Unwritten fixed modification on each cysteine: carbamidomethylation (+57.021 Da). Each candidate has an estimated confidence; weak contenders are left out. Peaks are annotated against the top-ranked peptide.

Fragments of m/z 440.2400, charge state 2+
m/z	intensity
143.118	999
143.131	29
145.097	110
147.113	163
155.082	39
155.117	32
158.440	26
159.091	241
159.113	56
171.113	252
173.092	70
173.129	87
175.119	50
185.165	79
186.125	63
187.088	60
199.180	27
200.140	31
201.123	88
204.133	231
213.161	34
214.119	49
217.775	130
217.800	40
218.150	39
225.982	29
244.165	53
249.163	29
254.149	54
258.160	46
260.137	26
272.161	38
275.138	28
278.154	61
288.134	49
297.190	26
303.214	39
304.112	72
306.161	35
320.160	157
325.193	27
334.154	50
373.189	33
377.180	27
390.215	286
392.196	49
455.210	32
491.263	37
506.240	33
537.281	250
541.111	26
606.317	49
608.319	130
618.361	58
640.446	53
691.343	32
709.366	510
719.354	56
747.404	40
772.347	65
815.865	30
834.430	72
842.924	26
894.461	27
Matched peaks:
y1 +K 147.113
y2 +G 204.133
y3 +W 390.215
y4 +F 537.281
y5 +A 608.319
y6 +T 709.366
b2 +AV 171.113
b3 +T 272.161
y2-H2O 186.125
y3-NH3 373.189
b3-H2O 254.149
a2 143.118
a3 244.165
internal-TA-CO 145.097
internal-TA-H2O 155.082
internal-TA 173.092
internal-VT-CO 173.129
internal-VT 201.123
internal-FW-CO 306.161
internal-TAF 320.160
internal-FW 334.154
internal-TAFW 506.240
imm(W) 159.091
Shortlist:
#1 AVTAFWGK, 99%
Error: +0.5 ppm; Intensity explained: 69%; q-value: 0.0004; Organism: Bos taurus; Precursor neutral mass: 878.465 Da; Order not shown by the fragments: A1-V2

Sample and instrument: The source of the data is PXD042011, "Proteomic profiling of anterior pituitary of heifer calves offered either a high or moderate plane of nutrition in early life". The sample derives from Bos taurus. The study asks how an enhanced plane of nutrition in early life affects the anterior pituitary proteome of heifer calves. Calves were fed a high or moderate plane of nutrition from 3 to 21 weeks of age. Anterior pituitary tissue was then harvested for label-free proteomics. Recorded for this sample: material: anterior pituitary; time: 21 weeks of age. Protease for the digest: trypsin. Note that the data were acquired on Q Exactive HF with HCD fragmentation.